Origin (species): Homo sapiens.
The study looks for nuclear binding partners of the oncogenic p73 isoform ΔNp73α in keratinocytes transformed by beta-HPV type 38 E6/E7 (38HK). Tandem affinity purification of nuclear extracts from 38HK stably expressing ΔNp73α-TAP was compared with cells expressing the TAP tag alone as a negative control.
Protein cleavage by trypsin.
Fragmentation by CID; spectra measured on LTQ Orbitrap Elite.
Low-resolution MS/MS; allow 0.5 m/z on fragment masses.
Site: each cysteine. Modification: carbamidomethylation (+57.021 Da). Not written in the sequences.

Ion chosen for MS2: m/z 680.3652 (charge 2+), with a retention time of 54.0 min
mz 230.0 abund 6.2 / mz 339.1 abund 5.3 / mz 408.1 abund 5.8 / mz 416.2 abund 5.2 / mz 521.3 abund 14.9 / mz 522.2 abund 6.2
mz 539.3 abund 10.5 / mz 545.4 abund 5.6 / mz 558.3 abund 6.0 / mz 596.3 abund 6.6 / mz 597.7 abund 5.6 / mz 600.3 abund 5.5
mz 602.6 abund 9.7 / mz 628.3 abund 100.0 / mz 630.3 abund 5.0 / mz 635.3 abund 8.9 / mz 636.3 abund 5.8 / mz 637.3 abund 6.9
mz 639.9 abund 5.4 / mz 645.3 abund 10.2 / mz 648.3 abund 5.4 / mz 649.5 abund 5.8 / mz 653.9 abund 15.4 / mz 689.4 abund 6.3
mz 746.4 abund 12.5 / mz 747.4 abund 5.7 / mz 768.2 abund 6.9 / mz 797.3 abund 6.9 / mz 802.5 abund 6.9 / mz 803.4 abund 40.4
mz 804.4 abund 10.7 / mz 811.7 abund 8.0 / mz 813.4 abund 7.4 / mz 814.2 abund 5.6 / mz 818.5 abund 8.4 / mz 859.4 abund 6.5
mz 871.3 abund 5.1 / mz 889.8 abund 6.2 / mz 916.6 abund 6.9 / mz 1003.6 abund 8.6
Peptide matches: {"AATISIGGSGELQR": "99%"}
Mods: none
Molecular formula: C56H98N18O21
Precursor mass error: +0.3 ppm
Bonds covered: 6 of 13
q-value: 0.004
Source protein: Tumor protein p73 (TP73, O15350)
Residues: 566-579
Species: Homo sapiens
Residues whose order the peaks leave open: A2-I4, S5-I6, S9-G10, E11-R14
Peak annotations: y_4 545.4; y_6 689.4; y_7 746.4; y_8 803.4; y_10 1003.6; y_13++ 645.3; b_6-H2O 539.3; b_7-H2O 596.3; y_7 iso1 747.4; y_8 iso1 804.4